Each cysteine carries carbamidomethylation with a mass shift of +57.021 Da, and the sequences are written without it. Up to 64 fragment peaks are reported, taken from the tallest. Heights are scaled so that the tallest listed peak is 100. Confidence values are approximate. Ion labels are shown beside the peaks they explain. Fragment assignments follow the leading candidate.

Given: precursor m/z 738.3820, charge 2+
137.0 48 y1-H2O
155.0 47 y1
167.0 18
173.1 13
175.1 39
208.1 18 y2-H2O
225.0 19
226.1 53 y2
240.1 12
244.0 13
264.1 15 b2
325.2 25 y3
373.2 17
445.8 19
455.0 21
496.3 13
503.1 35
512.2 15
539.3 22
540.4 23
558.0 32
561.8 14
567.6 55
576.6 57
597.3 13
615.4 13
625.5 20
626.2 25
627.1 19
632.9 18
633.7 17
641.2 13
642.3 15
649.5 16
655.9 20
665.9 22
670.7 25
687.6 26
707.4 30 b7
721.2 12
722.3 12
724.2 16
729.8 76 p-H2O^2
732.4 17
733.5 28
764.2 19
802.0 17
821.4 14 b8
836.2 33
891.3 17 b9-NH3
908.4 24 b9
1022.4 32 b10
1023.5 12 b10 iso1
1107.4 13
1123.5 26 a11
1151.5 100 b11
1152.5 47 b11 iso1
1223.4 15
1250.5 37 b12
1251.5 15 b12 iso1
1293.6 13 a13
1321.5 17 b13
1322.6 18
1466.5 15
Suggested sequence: R(+10)PGVTGENSNEVAK(+8)
Probability: 99%
Lower-ranked matches: none in contention
Modifications: a heavy SILAC label on R1 and a heavy SILAC label on K14; Elemental formula: C47[13C]12H100N14[15N]6O23; Mass error: -0.0 ppm; Intensity explained: 42%; Species: Homo sapiens; Order not fixed by the main ion series: R1-P2, G3-E7

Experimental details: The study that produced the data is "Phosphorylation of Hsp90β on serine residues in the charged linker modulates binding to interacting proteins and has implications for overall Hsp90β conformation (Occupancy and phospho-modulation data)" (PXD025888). Derived from Homo sapiens. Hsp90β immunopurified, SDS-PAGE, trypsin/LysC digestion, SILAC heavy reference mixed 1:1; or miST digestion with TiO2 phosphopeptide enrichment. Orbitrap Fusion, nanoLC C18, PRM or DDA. Spectra from Orbitrap Fusion. Fragment tolerance: 0.5 m/z.